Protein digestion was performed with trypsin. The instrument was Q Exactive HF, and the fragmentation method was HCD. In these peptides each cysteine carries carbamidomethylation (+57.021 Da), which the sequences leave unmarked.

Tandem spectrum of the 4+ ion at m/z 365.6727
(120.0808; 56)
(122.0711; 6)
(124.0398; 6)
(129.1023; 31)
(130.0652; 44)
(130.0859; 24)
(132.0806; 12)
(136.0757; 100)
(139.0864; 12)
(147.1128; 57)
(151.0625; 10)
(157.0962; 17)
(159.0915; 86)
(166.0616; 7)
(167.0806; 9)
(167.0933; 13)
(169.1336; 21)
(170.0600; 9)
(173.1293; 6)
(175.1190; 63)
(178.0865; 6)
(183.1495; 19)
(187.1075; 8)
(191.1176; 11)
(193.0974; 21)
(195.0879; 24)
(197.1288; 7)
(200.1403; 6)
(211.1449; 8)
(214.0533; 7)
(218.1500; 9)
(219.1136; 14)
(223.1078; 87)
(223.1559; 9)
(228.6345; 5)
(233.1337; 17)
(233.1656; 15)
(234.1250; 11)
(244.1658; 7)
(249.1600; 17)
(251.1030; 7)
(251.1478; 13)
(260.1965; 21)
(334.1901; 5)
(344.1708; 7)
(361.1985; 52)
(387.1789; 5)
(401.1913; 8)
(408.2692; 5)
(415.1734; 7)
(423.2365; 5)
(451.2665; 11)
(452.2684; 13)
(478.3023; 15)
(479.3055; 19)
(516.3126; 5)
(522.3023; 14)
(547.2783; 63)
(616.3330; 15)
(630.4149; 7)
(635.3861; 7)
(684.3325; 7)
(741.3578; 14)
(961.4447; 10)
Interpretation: TM[Oxidation]LHGYGHWWR, 0.90; TMLH[Oxidation]GYGHWWR, 0.05
PTMs: oxidation on M2; Calculated monoisotopic mass: 1458.6615 Da; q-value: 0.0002; Order taken from the database: T1-H4, G5-Y6
Peak assignments for the first candidate:
  136.0757 imm(Y)
  159.0915 imm(W)
  175.1190 y1
  344.1708 y2-NH3
  361.1985 y2
  415.1734 int HGYG
  547.2783 y3
  684.3325 y4
  741.3578 y5
  961.4447 y7